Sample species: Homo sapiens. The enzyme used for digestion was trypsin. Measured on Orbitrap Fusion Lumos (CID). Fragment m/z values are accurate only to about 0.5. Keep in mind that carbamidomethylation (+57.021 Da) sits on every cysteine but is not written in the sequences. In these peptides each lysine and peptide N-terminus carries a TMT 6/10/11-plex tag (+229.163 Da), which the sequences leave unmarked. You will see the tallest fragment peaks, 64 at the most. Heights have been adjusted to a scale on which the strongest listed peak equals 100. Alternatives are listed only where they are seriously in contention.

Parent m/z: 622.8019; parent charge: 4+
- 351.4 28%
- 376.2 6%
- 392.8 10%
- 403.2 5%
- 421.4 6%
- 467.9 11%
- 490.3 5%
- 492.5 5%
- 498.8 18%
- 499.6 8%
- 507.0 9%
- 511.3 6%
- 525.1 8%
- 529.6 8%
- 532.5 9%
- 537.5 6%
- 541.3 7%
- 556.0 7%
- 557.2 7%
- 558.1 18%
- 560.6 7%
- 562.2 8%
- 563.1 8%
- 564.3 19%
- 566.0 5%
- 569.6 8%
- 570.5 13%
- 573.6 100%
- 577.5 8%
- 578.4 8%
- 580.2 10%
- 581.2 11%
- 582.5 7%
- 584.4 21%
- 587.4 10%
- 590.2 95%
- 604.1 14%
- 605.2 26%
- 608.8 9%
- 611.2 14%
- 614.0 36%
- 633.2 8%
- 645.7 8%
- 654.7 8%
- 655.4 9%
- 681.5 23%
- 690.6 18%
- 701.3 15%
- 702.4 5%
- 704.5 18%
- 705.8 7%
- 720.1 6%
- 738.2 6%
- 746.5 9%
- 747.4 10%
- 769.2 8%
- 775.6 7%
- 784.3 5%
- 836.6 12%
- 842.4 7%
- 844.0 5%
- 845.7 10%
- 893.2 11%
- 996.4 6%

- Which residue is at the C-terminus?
  Arginine (R).

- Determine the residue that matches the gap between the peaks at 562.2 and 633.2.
  The difference is 71.0, which corresponds to alanine (A), residue mass 71.0.

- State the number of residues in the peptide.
  It contains 22 residues.

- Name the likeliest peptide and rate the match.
  FGQAATM(ox)EGIGAIGGT(ph)PPAFNR (prob. 0.99)

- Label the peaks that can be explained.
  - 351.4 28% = y6^2+
- 376.2 6% = unknown
- 392.8 10% = y7-H3PO4^2+
- 403.2 5% = unknown
- 421.4 6% = y8-H3PO4^2+
- 467.9 11% = unknown
- 490.3 5% = unknown
- 492.5 5% = unknown
- 498.8 18% = y9^2+
- 499.6 8% = unknown
- 507.0 9% = unknown
- 511.3 6% = unknown
- 525.1 8% = unknown
- 529.6 8% = unknown
- 532.5 9% = unknown
- 537.5 6% = unknown
- 541.3 7% = unknown
- 556.0 7% = unknown
- 557.2 7% = unknown
- 558.1 18% = unknown
- 560.6 7% = unknown
- 562.2 8% = b3
- 563.1 8% = unknown
- 564.3 19% = unknown
- 566.0 5% = unknown
- 569.6 8% = unknown
- 570.5 13% = y12-H3PO4^2+
- 573.6 100% = unknown
- 577.5 8% = unknown
- 578.4 8% = unknown
- 580.2 10% = unknown
- 581.2 11% = unknown
- 582.5 7% = unknown
- 584.4 21% = unknown
- 587.4 10% = unknown
- 590.2 95% = unknown
- 604.1 14% = y5
- 605.2 26% = unknown
- 608.8 9% = unknown
- 611.2 14% = unknown
- 614.0 36% = unknown
- 633.2 8% = b4
- 645.7 8% = unknown
- 654.7 8% = unknown
- 655.4 9% = unknown
- 681.5 23% = unknown
- 690.6 18% = b12^2+
- 701.3 15% = y6
- 702.4 5% = y6 iso1
- 704.5 18% = y14^2+ or b5
- 705.8 7% = unknown
- 720.1 6% = unknown
- 738.2 6% = unknown
- 746.5 9% = unknown
- 747.4 10% = unknown
- 769.2 8% = unknown
- 775.6 7% = b14^2+
- 784.3 5% = y7-H3PO4
- 836.6 12% = unknown
- 842.4 7% = y16^2+
- 844.0 5% = y17-H3PO4^2+
- 845.7 10% = b16-H3PO4^2+
- 893.2 11% = y17^2+
- 996.4 6% = y9

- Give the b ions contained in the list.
  b3, b4, b12 and b14.

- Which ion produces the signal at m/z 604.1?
  The peak at m/z 604.1 is y5: the last 5 residues (PAFNR), charge 1+.

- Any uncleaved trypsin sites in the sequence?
  There are none.